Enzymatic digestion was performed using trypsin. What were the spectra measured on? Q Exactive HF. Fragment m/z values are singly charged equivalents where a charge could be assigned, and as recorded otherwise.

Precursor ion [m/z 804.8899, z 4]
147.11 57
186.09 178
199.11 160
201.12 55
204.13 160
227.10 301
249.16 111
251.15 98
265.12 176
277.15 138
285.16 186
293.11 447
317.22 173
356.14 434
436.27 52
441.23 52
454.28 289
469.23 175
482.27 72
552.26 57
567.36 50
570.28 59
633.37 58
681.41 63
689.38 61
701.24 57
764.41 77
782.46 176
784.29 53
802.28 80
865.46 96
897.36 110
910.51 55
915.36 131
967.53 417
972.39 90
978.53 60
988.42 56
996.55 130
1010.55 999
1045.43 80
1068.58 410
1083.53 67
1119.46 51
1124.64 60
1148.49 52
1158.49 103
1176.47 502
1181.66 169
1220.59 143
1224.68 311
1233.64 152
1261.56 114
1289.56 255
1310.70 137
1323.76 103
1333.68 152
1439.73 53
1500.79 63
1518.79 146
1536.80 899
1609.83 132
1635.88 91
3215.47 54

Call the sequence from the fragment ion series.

The 4+ precursor at m/z 804.8899 corresponds to a neutral mass of 3215.530 Da.

From a start of water plus a proton (19.018), the y ions read from the C-terminal end:
y1 147.11: +128.09 = K
y2 204.13: +57.02 = G
y3 317.22: +113.09 = L/I
y4 454.28: +137.06 = H
y5 567.36: +113.08 = L/I
y6 681.41: +114.05 = N
y7 782.46: +101.05 = T
y8 910.51: +128.05 = Q
y9 967.53: +57.02 = G
y10 1068.58: +101.05 = T
y11 1181.66: +113.08 = L/I
y12 1310.70: +129.04 = E
y13 1439.73: +129.03 = E
From the final y ion to the whole peptide (MH+): 1776.81 = an open gap

The b ladder begins at 1.007 (a proton) and is read from the N-terminus:
b? 701.24: +700.23 = an open gap
b? 802.28: +101.04 = T
b? 915.36: +113.08 = L/I
b? 972.39: +57.03 = G
b? 1119.46: +147.07 = F
b? 1176.47: +57.01 = G
b? 1289.56: +113.09 = L/I

Between the cleavages of b 1289.56 and y 1439.73, by the precursor mass: 488.26 = an open gap

Partial sequence: {700.23}TLGFGL{488.26}EELTGQTNLHLGK. L stands for leucine or isoleucine, which have the same mass.

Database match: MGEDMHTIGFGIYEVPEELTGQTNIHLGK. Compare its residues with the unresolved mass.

- MGEDMH: calculated 700.231, observed 700.23
- YEVP: calculated 488.227, observed 488.26
Calculated mass 3215.527 Da; observed 3215.530 Da.

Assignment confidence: 0.99
Fragment ions: 147.11 (y1) | 186.09 (int(GQ)) | 199.11 (int(PE-CO)) | 204.13 (y2) | 227.10 (int(PE)) | 249.16 (int(IY-CO)) | 251.15 (int(IH)) | 265.12 (int(YE-CO)) | 277.15 (int(IY)) | 293.11 (int(YE)) | 317.22 (y3) | 356.14 (int(PEE)) | 436.27 (y4-H2O) | 454.28 (y4) | 469.23 (int(PEEL)) | 567.36 (y5) | 681.41 (y6) | 701.24 (b6) | 782.46 (y7) | 802.28 (b7) | 897.36 (b8-H2O) | 910.51 (y8) | 915.36 (b8) | 967.53 (y9) | 972.39 (b9) | 1068.58 (y10) | 1119.46 (b10) | 1148.49 (a11) | 1176.47 (b11) | 1181.66 (y11) | 1261.56 (a12) | 1289.56 (b12) | 1310.70 (y12) | 1439.73 (y13) | 1518.79 (y14-H2O) | 1536.80 (y14) | 1635.88 (y15)